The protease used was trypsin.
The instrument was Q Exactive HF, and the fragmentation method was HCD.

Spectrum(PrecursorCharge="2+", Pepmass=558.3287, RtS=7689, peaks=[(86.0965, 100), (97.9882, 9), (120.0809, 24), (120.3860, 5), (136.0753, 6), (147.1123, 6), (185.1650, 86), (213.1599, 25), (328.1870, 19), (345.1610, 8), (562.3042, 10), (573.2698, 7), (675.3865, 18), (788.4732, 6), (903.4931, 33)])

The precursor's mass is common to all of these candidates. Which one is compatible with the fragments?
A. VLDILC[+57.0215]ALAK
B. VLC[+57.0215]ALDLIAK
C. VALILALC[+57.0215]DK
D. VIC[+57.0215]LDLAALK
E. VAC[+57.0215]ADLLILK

The answer is A. Per candidate, the matched b and y ions number 7 for A, 3 for B, 1 for C, 3 for D and 1 for E.

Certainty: very strong, 99%
Annotation:
imm L/I	86.0965
y1	147.1123
a2	185.1650
b2	213.1599
b3	328.1870
int LC[+57.0215]A	345.1610
y5	562.3042
y6	675.3865
y7	788.4732
y8	903.4931